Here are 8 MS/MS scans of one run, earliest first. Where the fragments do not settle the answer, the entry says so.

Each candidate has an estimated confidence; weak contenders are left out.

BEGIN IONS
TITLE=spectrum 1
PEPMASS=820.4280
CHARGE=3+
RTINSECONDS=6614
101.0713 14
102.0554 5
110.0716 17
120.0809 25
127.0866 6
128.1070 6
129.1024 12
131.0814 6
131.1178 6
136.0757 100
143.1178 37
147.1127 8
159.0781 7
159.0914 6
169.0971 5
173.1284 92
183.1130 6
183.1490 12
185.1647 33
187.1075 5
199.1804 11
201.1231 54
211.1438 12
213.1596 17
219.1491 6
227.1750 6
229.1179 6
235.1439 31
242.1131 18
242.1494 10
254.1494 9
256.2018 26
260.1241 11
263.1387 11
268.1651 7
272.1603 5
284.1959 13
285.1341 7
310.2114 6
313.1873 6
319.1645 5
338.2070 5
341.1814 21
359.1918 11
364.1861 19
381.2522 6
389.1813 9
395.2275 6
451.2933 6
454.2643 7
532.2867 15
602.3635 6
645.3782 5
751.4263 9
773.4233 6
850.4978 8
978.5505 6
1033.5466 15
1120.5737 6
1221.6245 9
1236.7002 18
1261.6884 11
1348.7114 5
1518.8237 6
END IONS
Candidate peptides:
#1 IVEGQDAEVGLSPWQVM[+57.0215]LFRK | 0.40
Ion assignments:
  101.0713 imm. Q
  102.0554 imm. E
  120.0809 imm. F
  129.1024 y1-H2O+
  147.1127 y1+
  159.0914 imm. W
  185.1647 a2+
  213.1596 b2+
  751.4263 y5+
  850.4978 y6+
  978.5505 y7+
  1261.6884 y9+
  1348.7114 y10+
  1518.8237 y12+

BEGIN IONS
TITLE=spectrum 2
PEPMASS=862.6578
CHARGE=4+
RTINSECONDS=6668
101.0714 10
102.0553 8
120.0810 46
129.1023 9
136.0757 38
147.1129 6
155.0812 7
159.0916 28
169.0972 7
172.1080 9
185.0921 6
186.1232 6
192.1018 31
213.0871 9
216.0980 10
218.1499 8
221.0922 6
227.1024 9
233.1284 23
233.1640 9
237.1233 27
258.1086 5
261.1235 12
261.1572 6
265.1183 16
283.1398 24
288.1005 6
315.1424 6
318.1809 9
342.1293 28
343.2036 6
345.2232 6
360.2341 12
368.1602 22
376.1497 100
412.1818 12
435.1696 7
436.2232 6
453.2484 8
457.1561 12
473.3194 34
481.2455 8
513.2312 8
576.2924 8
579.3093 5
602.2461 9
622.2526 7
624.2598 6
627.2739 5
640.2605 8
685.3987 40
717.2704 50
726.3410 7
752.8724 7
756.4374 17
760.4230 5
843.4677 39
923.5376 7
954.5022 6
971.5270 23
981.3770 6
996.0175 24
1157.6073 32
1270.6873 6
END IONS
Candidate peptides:
#1 YTPYDPEDPGQETNVSM[+15.9949]SFIWQSAPDIGRK as its M+3 isotope | 0.50
#2 YTPYDPEDP[+15.9949]GQETNVSMSFIWQSAPDIGRK as its M+3 isotope | 0.35
The doubt is over which residue is modified.
Ion assignments, taking the likeliest candidate:
  101.0714 imm. Q
  102.0553 imm. E
  120.0810 imm. F
  129.1023 y1-H2O+
  136.0757 imm. Y
  147.1129 y1+
  155.0812 int. PG
  159.0916 imm. W
  169.0972 int. AP
  172.1080 y3-NH3++
  185.0921 int. DP-CO
  213.0871 int. DP
  216.0980 int. TN
  227.1024 int. PE
  233.1284 int. PY-CO
  237.1233 a2+
  258.1086 int. QE
  261.1235 int. PY
  265.1183 b2+
  283.1398 int. PGQ
  315.1424 int. WQ
  342.1293 int. DPE
  343.2036 y6++
  360.2341 y3+
  376.1497 int. PYD
  412.1818 int. PGQE
  457.1561 int. DPED
  473.3194 y4+
  513.2312 int. PGQET
  579.3093 y10++
  602.2461 int. PYDPE
  622.2526 b5-H2O+
  624.2598 int. PEDPGQ
  627.2739 int. PGQETN
  640.2605 b5+
  685.3987 y6+
  717.2704 int. PYDPED
  756.4374 y7+
  843.4677 y8+
  954.5022 y9-NH3+
  971.5270 y9+
  981.3770 b8+
  1157.6073 y10+
  1270.6873 y11+

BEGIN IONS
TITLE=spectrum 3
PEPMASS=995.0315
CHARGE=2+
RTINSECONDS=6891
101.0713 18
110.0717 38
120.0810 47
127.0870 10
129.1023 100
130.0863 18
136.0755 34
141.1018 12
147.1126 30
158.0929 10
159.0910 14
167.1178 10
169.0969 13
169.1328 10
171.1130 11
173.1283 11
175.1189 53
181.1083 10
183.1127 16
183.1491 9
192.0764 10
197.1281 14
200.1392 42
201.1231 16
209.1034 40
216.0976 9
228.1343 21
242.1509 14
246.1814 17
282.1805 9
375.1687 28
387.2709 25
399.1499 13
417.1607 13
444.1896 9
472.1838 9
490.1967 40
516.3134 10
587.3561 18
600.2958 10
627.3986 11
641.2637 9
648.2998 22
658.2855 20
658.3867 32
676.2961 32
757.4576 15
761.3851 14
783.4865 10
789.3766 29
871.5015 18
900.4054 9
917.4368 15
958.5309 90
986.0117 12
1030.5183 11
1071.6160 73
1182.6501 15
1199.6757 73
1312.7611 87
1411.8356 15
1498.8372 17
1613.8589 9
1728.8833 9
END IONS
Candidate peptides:
#1 KMDDSVLQLSNVAAELVR as its M+1 isotope | 0.99
Mods: none | Formula: C84H146N24O29S | Bonds covered: 14 of 17 | Protein's organism: Mus musculus | Order taken from the database: K1-D3, L16-V17
Ion assignments:
  101.0713 imm. Q
  158.0929 y1-NH3+
  171.1130 int. VA
  173.1283 int. LS-CO
  175.1189 y1+
  183.1127 int. LS-H2O
  201.1231 int. LS
  242.1509 int. LQ
  375.1687 b3+
  387.2709 y3+
  417.1607 int. DDSV
  472.1838 b4-H2O+
  490.1967 b4+
  516.3134 y4+
  587.3561 y5+
  648.2998 a6+
  658.2855 b6-H2O+
  658.3867 y6+
  676.2961 b6+
  757.4576 y7+
  761.3851 a7+
  789.3766 b7+
  871.5015 y8+
  900.4054 b8-NH3+
  917.4368 b8+
  958.5309 y9+
  986.0117 precursor-NH3++
  1030.5183 b9+
  1071.6160 y10+
  1182.6501 y11-NH3+
  1199.6757 y11+
  1312.7611 y12+
  1411.8356 y13+
  1498.8372 y14+
  1613.8589 y15+

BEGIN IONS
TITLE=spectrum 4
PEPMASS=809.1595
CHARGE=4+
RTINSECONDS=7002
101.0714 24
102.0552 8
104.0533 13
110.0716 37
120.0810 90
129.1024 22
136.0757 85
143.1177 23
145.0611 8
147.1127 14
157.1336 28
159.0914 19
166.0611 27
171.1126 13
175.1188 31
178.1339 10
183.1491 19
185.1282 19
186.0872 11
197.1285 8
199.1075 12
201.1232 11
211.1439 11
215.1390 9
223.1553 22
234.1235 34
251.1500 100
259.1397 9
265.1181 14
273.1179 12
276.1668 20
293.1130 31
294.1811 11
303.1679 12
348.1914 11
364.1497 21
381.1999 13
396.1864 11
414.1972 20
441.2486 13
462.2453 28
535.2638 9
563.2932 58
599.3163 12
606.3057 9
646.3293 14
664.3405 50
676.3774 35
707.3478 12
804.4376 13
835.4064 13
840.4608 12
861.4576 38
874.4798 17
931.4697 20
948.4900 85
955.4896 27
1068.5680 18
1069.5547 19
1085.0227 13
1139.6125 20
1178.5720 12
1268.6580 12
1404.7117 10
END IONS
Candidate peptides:
#1 NKLQGERISGNLDAPEGGFDAILQTAVC[+57.0215]TR as its M+3 isotope | 0.70
#2 N[+0.9840]KLQGERISGNLDAPEGGFDAILQTAVC[+57.0215]TR as its M+2 isotope | 0.10
#3 NKLQGERISGN[+0.9840]LDAPEGGFDAILQTAVC[+57.0215]TR as its M+2 isotope | 0.05
Either deamidation, or the instrument picked a heavier isotope.
Ion assignments, taking the likeliest candidate:
  101.0714 imm. Q
  102.0552 imm. E
  120.0810 imm. F
  175.1188 y1+
  259.1397 y2-NH3+
  276.1668 y2+
  414.1972 int. NLDA
  535.2638 y4+
  599.3163 b11++
  606.3057 y5+
  707.3478 y6+
  835.4064 y7+
  931.4697 y8-NH3+
  948.4900 y8+

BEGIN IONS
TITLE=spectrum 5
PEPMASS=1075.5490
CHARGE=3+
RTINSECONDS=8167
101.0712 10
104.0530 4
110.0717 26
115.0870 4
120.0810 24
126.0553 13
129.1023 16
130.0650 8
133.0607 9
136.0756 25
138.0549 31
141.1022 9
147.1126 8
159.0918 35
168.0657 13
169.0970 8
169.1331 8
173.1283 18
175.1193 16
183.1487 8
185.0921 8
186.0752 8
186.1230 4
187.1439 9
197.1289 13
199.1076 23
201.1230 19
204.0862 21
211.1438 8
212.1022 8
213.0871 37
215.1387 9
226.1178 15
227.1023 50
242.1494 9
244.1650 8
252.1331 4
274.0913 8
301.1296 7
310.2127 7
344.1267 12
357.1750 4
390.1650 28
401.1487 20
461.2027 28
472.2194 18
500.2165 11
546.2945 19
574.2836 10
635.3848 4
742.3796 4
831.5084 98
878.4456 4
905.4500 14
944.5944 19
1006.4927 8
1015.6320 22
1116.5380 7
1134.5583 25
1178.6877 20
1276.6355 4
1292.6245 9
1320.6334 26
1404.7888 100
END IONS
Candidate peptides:
#1 TVIQYHYTQWPDMGVPEYALPVLTFVR as its M+1 isotope | 0.99
Mods: none | Formula: C153H223N35O40S | Bonds covered: 13 of 26 | Protein's organism: Mus musculus | Order taken from the database: T1-V2, I3-H6, P11-V15, P16-E17, P21-V22, L23-V26
Ion assignments:
  101.0712 imm. Q
  104.0530 imm. M
  110.0717 imm. H
  120.0810 imm. F
  136.0756 imm. Y
  159.0918 imm. W
  169.1331 int. VP-CO
  173.1283 a2+
  175.1193 y1+
  183.1487 int. LP-CO
  185.0921 int. PD-CO
  187.1439 int. LT-CO
  197.1289 int. VP
  199.1076 int. PE-CO
  201.1230 b2+
  211.1438 int. LP
  213.0871 int. PD
  215.1387 int. LT
  227.1023 int. PE
  242.1494 int. IQ
  301.1296 int. YH
  310.2127 int. LPV
  344.1267 int. PDM
  390.1650 int. PEY
  401.1487 int. PDMG
  461.2027 int. PEYA
  500.2165 int. PDMGV
  574.2836 int. PEYAL
  635.3848 y5+
  742.3796 b6+
  831.5084 y7+
  905.4500 b7+
  944.5944 y8+
  1006.4927 b8+
  1015.6320 y9+
  1116.5380 b9-H2O+
  1134.5583 b9+
  1178.6877 y10+
  1320.6334 b10+
  1404.7888 y12+

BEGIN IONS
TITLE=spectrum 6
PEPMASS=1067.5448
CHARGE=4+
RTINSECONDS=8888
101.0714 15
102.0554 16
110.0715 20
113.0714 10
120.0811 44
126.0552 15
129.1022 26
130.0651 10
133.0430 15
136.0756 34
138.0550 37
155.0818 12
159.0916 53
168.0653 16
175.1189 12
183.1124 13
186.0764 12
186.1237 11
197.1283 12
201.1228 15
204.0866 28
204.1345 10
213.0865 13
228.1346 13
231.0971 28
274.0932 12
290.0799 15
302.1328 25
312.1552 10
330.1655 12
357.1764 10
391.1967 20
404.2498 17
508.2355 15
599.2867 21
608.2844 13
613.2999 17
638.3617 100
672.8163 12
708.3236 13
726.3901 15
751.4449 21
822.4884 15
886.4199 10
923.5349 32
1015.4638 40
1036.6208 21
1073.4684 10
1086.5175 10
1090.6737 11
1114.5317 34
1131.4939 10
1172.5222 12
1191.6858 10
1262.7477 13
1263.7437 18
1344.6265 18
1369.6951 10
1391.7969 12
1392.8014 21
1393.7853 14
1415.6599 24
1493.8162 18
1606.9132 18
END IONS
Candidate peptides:
#1 VDQNRLC[+57.0215]EVTEAIGDC[+57.0215]ENLSELILTENLLTALPHSLGK as its M+2 isotope | 0.80
#2 VDQNRLC[+57.0215]EVTEAIGDC[+57.0215]EN[+0.9840]LSELILTENLLTALPHSLGK as its M+1 isotope | 0.15
Either deamidation, or the instrument picked a heavier isotope.
Protein's organism: Mus musculus
Ion assignments, taking the likeliest candidate:
  101.0714 imm. Q
  102.0554 imm. E
  110.0715 imm. H
  129.1022 y1-H2O+
  133.0430 imm. C(cam)
  183.1124 int. VT-H2O
  186.1237 y2-H2O+
  201.1228 int. VT
  204.1345 y2+
  213.0865 int. TE-H2O
  228.1346 int. NL
  231.0971 int. TE
  290.0799 int. C[+57.0215]E
  302.1328 int. TEA
  312.1552 int. EVT-H2O
  330.1655 int. EVT
  357.1764 int. ENL
  404.2498 y4+
  508.2355 b8++
  599.2867 b10-H2O++
  608.2844 b10++
  613.2999 b5+
  638.3617 y6+
  672.8163 b11++
  708.3236 b12++
  726.3901 b6+
  751.4449 y7+
  822.4884 y8+
  886.4199 b7+
  923.5349 y9+
  1015.4638 b8+
  1036.6208 y10+
  1114.5317 b9+
  1263.7437 y12+
  1344.6265 b11+
  1392.8014 y13+
  1415.6599 b12+
  1493.8162 y14+
  1606.9132 y15+

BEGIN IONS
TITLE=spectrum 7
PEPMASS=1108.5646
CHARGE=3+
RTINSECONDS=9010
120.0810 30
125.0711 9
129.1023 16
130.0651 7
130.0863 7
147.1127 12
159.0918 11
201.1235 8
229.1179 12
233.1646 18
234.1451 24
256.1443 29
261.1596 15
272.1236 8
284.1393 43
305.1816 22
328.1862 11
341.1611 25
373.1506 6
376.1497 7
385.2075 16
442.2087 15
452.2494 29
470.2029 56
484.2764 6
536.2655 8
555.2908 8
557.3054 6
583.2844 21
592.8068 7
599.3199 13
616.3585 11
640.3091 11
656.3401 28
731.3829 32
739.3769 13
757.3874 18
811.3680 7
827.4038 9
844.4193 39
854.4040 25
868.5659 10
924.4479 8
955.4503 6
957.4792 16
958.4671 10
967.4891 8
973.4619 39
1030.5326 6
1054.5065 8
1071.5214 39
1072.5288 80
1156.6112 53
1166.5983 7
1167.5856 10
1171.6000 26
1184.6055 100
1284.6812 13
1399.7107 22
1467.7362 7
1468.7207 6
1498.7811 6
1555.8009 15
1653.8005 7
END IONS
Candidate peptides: unidentified

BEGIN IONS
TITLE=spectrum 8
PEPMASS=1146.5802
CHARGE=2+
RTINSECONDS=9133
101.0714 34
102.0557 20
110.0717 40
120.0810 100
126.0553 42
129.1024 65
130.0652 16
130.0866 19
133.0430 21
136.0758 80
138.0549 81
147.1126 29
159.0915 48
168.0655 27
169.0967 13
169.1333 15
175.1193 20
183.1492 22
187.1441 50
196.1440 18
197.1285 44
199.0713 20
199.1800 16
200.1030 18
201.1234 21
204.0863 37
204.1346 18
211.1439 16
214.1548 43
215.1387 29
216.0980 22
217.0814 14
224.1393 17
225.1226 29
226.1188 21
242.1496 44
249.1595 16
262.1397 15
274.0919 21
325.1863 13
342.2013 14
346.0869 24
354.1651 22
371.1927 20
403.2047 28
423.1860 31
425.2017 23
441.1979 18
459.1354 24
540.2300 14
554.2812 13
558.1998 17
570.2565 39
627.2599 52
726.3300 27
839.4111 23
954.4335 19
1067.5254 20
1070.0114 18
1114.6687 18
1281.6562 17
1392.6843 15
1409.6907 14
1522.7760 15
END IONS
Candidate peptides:
#1 QLESFYIQTLLDIVSDYDK as its M+2 isotope | 0.99
Mods: none | Formula: C105H160N22O35 | Bonds covered: 12 of 18 | Protein's organism: Mus musculus | Order taken from the database: Q1-L2, S4-Q8, T9-L10
Ion assignments:
  101.0714 a1+
  102.0557 imm. E
  120.0810 imm. F
  129.1024 y1-H2O+
  130.0866 y1-NH3+
  136.0758 imm. Y
  147.1126 y1+
  187.1441 int. TL-CO
  197.1285 int. TL-H2O
  199.0713 int. ES-H2O
  214.1548 a2+
  215.1387 int. TL
  217.0814 int. ES
  224.1393 b2-H2O+
  225.1226 b2-NH3+
  242.1496 b2+
  262.1397 y2+
  342.2013 int. LLD
  354.1651 b3-NH3+
  371.1927 b3+
  425.2017 y3+
  441.1979 b4-NH3+
  540.2300 y4+
  627.2599 y5+
  726.3300 y6+
  839.4111 y7+
  954.4335 y8+
  1067.5254 y9+
  1281.6562 y11+
  1392.6843 y12-NH3+

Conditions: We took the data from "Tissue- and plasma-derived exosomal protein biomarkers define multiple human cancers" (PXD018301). The study's record names Homo sapiens and Mus musculus. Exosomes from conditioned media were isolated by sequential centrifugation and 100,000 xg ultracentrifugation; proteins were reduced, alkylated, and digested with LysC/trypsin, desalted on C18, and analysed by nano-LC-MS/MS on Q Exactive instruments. Sample conditions: strain: Pan02 (pancreatic cancer cell line); material: exosomes from cell culture supernatant; extract: sequential ultracentrifugation, tryptic digest. Protease used: trypsin. Fragmentation | HCD.